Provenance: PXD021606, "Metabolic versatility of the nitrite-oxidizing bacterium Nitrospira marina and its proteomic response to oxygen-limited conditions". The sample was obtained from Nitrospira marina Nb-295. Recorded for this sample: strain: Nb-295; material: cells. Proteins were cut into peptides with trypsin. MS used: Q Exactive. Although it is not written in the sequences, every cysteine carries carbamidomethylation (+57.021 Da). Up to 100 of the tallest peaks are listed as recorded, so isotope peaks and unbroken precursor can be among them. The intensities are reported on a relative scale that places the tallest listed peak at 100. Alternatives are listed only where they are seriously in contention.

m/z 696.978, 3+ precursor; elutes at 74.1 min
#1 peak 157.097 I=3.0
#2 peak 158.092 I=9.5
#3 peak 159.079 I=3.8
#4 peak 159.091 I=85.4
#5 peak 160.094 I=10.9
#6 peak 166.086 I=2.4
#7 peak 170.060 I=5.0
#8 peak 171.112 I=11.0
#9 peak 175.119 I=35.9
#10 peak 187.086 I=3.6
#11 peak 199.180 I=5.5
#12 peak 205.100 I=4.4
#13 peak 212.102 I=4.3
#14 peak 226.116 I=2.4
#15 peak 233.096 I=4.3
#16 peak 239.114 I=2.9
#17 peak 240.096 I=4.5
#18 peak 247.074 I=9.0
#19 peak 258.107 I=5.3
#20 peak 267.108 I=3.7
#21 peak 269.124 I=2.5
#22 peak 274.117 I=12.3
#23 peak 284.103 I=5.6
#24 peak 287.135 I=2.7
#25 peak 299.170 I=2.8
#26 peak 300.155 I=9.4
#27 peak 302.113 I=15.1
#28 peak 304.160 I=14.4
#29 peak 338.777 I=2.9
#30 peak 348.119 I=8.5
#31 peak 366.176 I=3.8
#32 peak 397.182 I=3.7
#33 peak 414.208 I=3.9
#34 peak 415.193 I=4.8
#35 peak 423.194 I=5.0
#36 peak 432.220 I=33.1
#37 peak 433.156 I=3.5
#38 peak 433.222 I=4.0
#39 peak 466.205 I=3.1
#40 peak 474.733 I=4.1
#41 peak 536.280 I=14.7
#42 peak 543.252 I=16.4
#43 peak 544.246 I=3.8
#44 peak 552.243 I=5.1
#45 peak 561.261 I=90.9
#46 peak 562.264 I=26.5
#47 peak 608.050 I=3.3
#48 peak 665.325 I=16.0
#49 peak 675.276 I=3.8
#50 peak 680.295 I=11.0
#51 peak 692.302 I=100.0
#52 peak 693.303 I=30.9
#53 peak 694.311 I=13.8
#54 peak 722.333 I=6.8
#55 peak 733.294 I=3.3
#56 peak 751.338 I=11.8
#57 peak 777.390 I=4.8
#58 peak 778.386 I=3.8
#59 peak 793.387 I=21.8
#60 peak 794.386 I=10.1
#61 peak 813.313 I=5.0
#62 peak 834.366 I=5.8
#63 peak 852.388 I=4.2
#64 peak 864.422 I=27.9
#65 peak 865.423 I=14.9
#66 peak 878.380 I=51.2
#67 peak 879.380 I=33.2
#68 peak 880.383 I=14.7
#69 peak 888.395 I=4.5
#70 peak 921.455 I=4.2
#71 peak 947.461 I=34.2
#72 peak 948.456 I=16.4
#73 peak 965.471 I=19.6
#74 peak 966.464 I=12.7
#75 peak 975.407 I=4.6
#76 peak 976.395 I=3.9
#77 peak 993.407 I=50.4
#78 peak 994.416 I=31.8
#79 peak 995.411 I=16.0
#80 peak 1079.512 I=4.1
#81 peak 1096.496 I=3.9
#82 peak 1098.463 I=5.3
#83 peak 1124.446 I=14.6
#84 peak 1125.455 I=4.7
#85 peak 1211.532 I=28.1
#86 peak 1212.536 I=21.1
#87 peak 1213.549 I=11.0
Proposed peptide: LGEVHEGAATMDWMEQER (prob. 0.99)
PTMs: none; Formula: C87H133N25O31S2; Monoisotopic mass: 2087.9041 Da; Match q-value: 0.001; Order not fixed by the main ion series: L1-G2, V4-H5, G7-A8
Peak labels:
y1-NH3 158.092
imm(W) 159.091
imm(W) M+1 160.094
b2 171.112
y1 175.119
int(TM-CO) 205.100
int(TM) 233.096
int(HE-CO) 239.114
int(EQ-H2O) 240.096
int(MD) 247.074
int(EQ) 258.107
int(HE) 267.108
int(DW-CO) 274.117
y2-NH3 287.135
b3 300.155
int(DW) 302.113
y2 304.160
int(TMD) 348.119
int(EVH) 366.176
y3-H2O 414.208
y3-NH3 415.193
y3 432.220
int(MDW) 433.156
y3 M+1 433.222
b5 536.280
y4-H2O 543.252
y4 561.261
y4 M+1 562.264
b6 665.325
y5-NH3 675.276
y5 692.302
y5 M+1 693.303
y5 M+2 694.311
b8 793.387
b8 M+1 794.386
b9 864.422
b9 M+1 865.423
y6 878.380
y6 M+1 879.380
y6 M+2 880.383
b10-H2O 947.461
b10 965.471
y7-H2O 975.407
y7 993.407
y7 M+1 994.416
y7 M+2 995.411
b11 1096.496
y8 1124.446
y8 M+1 1125.455
b12 1211.532
b12 M+1 1212.536
b12 M+2 1213.549